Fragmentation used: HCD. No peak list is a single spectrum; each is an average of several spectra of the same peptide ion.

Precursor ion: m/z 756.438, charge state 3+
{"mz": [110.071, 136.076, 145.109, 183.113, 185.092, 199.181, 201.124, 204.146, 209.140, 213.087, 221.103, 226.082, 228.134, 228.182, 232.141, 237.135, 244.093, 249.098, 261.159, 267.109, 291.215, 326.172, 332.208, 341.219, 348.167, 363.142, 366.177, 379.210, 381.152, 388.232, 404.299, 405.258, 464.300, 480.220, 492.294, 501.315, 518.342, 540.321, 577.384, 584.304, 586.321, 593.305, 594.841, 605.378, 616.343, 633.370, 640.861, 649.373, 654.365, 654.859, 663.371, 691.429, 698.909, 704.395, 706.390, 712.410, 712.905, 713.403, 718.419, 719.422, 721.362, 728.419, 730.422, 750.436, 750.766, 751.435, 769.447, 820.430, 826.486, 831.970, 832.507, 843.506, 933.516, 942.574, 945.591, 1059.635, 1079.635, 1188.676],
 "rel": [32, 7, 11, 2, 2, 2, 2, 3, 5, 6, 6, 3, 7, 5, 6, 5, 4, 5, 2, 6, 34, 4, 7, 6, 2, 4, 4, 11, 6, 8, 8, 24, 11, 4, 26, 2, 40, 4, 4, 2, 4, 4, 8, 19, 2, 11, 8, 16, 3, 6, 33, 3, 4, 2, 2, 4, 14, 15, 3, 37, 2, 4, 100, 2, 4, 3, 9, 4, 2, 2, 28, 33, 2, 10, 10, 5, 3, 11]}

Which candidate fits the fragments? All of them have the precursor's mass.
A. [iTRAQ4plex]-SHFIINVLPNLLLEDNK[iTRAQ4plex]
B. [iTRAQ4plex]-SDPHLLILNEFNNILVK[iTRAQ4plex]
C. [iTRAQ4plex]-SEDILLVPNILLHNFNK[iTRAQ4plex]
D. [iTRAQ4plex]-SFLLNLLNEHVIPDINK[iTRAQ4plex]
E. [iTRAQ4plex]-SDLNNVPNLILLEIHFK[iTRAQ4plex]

[iTRAQ4plex]-SFLLNLLNEHVIPDINK[iTRAQ4plex], candidate D. Matched b and y ion counts: 4 for A, 3 for B, 3 for C, 22 for D and 2 for E.

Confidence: 99%
Peak annotations: y5 (730.422) | y3 (518.342) | b5 (719.422) | y1 (291.215) | b10(2+) (663.371) | y6 (843.506) | imm(H) (110.071) | b6 (832.507) | b3 (492.294) | y2 (405.258) | b4 (605.378) | y5-NH3 (713.403) | b11(2+) (712.905) | a3 (464.300) | b9 (1188.676) | intact tag (145.109) | b2 (379.210) | y4 (633.370) | b7 (945.591) | y7 (942.574) | b12(2+) (769.447) | y2-NH3 (388.232) | int(LN) (228.134) | b1 (232.141) | int(EH) (267.109) | b10-NH3(2+) (654.859) | int(LLN) (341.219) | int(NEH) (381.152) | int(PD) (213.087) | int(EH-H2O) (249.098) | b8 (1059.635) | int(HV) (237.135) | int(HV-CO) (209.140) | precursor-NH3(3+) (750.766) | y5-H2O (712.410) | int(NE) (244.093) | int(NEH-H2O) (363.142) | y8(2+) (540.321) | int(EHV) (366.177) | int(IPD) (326.172) | int(NEHV) (480.220) | a4 (577.384) | int(NE-H2O) (226.082) | a5 (691.429) | a1 (204.146) | y8 (1079.635) | b10-H2O(2+) (654.365) | y13(2+) (831.970) | y4-NH3 (616.343) | y3-NH3 (501.315) | int(EHV-H2O) (348.167) | y6-NH3 (826.486) | b11-NH3(2+) (704.395) | int(FL) (261.159) | int(PD-CO) (185.092) | precursor-H2O(3+) (750.436)